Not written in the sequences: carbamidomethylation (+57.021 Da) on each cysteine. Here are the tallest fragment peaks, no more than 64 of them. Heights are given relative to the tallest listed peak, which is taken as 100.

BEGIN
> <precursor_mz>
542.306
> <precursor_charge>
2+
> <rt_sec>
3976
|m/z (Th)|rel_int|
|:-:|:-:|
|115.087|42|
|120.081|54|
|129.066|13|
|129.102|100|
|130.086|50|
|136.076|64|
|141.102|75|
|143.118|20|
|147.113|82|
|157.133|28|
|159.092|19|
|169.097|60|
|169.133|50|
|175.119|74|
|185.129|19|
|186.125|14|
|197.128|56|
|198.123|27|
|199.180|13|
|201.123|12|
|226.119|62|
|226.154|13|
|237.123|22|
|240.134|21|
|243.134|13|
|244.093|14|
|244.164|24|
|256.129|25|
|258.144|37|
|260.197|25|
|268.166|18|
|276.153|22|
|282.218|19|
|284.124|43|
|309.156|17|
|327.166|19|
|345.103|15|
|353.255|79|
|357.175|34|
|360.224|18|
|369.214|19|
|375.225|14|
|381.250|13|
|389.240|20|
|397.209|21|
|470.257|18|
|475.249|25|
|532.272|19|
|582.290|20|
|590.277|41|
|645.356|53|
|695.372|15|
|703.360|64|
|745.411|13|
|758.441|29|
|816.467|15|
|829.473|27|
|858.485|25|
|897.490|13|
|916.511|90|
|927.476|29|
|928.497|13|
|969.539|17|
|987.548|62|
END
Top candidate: PQLDQLIEK 99%
Modified residues: none; Chemical formula: C48H82N12O16; Matched intensity: 23%; Bonds covered: 6 of 8; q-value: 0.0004; Source protein: Extracellular solute-binding, family 5 ABC-type transporter protein (Rmet_2496, Q1LKF3); Protein positions: 468-476; Cleavage: one end was not made by the enzyme; Stretches of unproven order: P1-Q2, D4-Q5
Peaks accounted for:
y1 +K 147.113
y2 +E 276.153
y3 +I 389.240
y6 +DQL 745.411
y7 +L 858.485
b2 +PQ 226.119
b5 +LDQ 582.290
b6 +L 695.372
y1-H2O 129.102
y1-NH3 130.086
y2-H2O 258.144
y8-NH3 969.539
a2 198.123

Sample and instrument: Sample source (organism): Cupriavidus metallidurans CH34. Sample details: medium: Tris-buffered mineral salt medium with sodium gluconate. The proteins had been digested by trypsin. Instrument = Orbitrap Exploris 480; fragmentation = HCD.